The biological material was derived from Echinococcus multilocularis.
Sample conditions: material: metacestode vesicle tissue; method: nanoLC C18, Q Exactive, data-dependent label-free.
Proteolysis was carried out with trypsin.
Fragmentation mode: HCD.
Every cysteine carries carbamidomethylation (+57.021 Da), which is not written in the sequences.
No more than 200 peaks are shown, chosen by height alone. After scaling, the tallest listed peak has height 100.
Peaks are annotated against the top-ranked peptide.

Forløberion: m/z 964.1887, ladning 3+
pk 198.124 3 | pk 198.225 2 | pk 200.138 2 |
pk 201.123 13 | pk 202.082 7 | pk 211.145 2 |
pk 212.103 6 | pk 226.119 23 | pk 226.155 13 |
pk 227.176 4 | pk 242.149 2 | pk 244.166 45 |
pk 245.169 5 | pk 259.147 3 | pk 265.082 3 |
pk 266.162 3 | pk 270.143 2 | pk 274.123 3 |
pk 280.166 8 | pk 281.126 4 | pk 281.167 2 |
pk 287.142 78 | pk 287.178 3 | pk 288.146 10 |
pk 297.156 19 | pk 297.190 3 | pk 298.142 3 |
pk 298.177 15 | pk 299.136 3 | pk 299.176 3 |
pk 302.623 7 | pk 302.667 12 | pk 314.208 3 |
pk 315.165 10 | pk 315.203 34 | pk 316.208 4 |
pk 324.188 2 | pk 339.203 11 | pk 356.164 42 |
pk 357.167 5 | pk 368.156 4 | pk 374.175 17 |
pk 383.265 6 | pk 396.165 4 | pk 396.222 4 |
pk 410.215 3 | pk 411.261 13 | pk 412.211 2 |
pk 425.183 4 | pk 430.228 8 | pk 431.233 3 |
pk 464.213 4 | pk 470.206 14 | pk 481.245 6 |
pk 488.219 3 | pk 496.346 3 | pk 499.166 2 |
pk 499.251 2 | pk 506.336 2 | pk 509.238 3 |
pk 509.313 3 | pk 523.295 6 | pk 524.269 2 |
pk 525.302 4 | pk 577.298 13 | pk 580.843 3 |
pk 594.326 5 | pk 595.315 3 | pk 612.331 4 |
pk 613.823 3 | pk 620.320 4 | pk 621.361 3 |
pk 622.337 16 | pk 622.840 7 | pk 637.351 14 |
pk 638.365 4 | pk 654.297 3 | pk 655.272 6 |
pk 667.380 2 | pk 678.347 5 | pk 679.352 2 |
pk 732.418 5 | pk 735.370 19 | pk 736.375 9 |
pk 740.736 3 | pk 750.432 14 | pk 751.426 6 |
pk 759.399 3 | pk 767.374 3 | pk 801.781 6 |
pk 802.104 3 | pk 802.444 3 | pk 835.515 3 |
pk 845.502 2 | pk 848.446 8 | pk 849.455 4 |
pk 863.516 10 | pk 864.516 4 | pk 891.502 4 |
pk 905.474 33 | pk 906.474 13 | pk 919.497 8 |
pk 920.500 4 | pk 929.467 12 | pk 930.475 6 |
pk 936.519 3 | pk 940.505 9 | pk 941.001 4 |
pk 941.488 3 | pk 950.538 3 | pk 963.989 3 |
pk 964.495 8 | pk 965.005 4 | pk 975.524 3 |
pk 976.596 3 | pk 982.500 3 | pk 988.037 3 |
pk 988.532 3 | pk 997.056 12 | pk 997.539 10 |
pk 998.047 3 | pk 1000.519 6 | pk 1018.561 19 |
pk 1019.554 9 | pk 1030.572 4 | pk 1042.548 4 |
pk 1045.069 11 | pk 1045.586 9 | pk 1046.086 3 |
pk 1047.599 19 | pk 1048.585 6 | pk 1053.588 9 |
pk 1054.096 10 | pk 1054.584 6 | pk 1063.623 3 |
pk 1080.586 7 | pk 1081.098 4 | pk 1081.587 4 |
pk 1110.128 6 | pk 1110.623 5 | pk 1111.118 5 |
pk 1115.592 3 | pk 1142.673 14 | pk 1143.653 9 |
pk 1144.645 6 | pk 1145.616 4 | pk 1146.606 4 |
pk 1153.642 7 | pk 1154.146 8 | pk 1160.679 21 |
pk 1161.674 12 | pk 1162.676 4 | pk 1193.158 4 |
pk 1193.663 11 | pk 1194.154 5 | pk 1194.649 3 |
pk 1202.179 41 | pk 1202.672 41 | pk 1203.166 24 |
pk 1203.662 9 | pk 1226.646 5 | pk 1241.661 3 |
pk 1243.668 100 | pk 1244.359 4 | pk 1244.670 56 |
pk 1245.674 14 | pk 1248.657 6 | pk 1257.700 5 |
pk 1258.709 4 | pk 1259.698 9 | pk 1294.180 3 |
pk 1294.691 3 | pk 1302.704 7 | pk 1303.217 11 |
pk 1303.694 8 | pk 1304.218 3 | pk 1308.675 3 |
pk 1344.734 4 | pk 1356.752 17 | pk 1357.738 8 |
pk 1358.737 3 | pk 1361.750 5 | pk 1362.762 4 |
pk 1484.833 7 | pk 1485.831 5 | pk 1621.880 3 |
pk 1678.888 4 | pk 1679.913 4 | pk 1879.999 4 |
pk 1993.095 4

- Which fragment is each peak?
  244.166 = y2 +PK; 315.203 = y3 +A; 430.228 = y4 +D; 577.298 = y5 +F; 678.347 = y6 +T; 735.370 = y7 +G; 848.446 = y8 +L; 905.474 = y9 +G; 1018.561 = y10 +L; 1146.606 = y11 +Q; 1243.668 = y12 +P; 622.337 = y12^2; 1356.752 = y13 +I; 1484.833 = y14 +K; 1621.880 = y15 +H; 1879.999 = y18 +NSG; 940.505 = y18^2; 1993.095 = y19 +L; 997.056 = y19^2; 1053.588 = y20^2 +L; 1110.128 = y21^2 +L; 1153.642 = y22^2 +S; 1202.179 = y23^2 +P; 1302.704 = y25^2 +SN; 287.142 = b2 +(ac)-MI; 374.175 = b3 +S; 488.219 = b4 +N; 226.155 = y2-18; 297.190 = y3-18; 298.177 = y3-17; 1226.646 = y12-17; 613.823 = y12-17^2; 988.037 = y19-18^2; 1045.069 = y20-17^2; 1193.158 = y23-18^2; 1193.663 = y23-17^2; 1294.180 = y25-17^2; 356.164 = b3-18; 470.206 = b4-18; 654.297 = b6-18; 655.272 = b6-17; 767.374 = b7-18; 759.399 = b14-17^2; 259.147 = a2; 198.124 = int(PQ-28); 201.123 = int(IS); 202.082 = int(SN); 211.145 = int(IP); 212.103 = int(NP); 226.119 = int(PQ); 227.176 = int(LL); 242.149 = int(QL); 266.162 = int(HK); 281.126 = int(SNP-18); 297.156 = int(ISN-18); 299.136 = int(SNP); 314.208 = int(SLL); 315.165 = int(ISN); 339.203 = int(IPQ); 396.165 = int(NSGH); 396.222 = int(PQLG); 410.215 = int(SGHK); 411.261 = int(PSLL); 245.169 = y2 iso1; 288.146 = b2 iso1; 316.208 = y3 iso1; 357.167 = b3-18 iso1; 431.233 = y4 iso1; 622.840 = y12^2 iso1; 679.352 = y6 iso1; 736.375 = y7 iso1; 849.455 = y8 iso1; 906.474 = y9 iso1; 941.001 = y18^2 iso1; 988.532 = y19-18^2 iso1; 1054.096 = y20^2 iso1; 1110.623 = y21^2 iso1; 1111.118 = y21^2 iso2; 1154.146 = y22^2 iso1; 1202.672 = y23^2 iso1; 1203.166 = y23^2 iso2; 1203.662 = y23^2 iso3; 1244.670 = y12 iso1; 1245.674 = y12 iso2; 1294.691 = y25-17^2 iso1; 1303.217 = y25^2 iso1; 1485.831 = y14 iso1

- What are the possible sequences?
  (ac)-MISNPSLLLNSGHKIPQLGLGTFDAPK
Assignment confidence: high